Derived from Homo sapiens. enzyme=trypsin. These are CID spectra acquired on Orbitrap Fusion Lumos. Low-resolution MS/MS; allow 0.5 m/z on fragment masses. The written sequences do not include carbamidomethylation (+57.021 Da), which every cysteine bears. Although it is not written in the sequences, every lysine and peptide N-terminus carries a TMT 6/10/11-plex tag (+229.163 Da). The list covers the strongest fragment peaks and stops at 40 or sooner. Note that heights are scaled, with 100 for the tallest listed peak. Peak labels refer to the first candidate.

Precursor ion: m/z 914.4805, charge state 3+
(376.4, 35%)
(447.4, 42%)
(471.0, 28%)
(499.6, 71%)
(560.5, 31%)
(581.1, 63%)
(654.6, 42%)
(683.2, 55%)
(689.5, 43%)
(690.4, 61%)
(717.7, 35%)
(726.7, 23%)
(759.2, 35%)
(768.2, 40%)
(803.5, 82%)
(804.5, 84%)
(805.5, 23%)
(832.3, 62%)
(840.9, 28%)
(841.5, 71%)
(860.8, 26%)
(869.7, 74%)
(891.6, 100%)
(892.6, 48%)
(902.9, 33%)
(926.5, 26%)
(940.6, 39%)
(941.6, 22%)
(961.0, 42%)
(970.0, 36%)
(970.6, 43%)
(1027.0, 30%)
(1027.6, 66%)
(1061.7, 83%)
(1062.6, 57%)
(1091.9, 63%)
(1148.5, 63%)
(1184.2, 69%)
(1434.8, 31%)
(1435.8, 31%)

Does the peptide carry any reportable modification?
No, nothing to report.

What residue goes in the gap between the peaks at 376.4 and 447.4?
Between the peaks lies a gap of 71.0, matching alanine (A), for which the residue mass is 71.0.

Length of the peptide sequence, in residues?
Its length is 21 residues.

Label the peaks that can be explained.
376.4 y1; 447.4 y2; 560.5 y3; 689.5 y4; 804.5 y5; 891.6 y6; 1061.7 y8; 1434.8 y12; 690.4 b4; 803.5 b5; 940.6 b6; 471.0 b6 2+; 499.6 b7 2+; 581.1 b8 2+; 654.6 b9 2+; 683.2 b10 2+; 726.7 b11 2+; 840.9 b13 2+; 869.7 b14 2+; 926.5 b15 2+; 1091.9 b18 2+; 1148.5 b19 2+; 860.8 b14-H2O 2+ or b14-NH3 2+; 970.0 y16 2+ or b16 2+; 1027.0 b17 2+ or y17 2+; 805.5 y5 M+1; 892.6 y6 M+1; 941.6 b6 M+1; 1062.6 y8 M+1; 1435.8 y12 M+1

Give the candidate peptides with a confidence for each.
DMTLIHGYFGSTQGLSDELAK [confident, 99%]

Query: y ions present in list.
y1, y2, y3, y4, y5, y6, y8 and y12.